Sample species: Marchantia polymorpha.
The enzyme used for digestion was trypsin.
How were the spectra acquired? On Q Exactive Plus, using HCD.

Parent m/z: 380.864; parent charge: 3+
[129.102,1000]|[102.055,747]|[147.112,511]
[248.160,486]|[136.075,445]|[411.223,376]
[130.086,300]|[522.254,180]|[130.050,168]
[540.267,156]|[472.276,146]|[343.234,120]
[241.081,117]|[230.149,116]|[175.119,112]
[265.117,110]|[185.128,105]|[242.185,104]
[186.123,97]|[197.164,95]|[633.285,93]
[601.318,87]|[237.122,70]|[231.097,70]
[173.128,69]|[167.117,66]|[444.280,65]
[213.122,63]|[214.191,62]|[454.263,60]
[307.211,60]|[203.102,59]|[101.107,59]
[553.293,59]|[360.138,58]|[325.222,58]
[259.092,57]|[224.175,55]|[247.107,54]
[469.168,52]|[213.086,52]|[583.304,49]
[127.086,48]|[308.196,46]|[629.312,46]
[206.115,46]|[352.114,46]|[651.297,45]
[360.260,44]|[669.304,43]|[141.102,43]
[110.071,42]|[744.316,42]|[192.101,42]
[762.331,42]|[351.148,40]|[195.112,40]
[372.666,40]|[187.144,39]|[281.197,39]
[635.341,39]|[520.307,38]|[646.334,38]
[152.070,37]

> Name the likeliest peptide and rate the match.
KITEEEYTK
Certainty: 99%

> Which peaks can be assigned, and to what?
101.11: a1
102.06: Imm-E
129.10: y1-H2O
130.09: y1-NH3
136.08: Imm-Y
147.11: y1
203.10: int. TE-CO
206.12: y3 2+
213.09: int. TE-H2O
214.19: a2
224.18: b2-H2O
230.15: y2-H2O
231.10: int. TE
237.12: int. YT-CO
241.08: int. EE-H2O
242.19: b2
247.11: int. YT-H2O
248.16: y2
259.09: int. EE
265.12: int. YT
325.22: b3-H2O
343.23: b3
360.14: int. TEE
411.22: y3
444.28: a4
454.26: b4-H2O
472.28: b4
522.25: y4-H2O
540.27: y4
583.30: b5-H2O
601.32: b5
651.30: y5-H2O
669.30: y5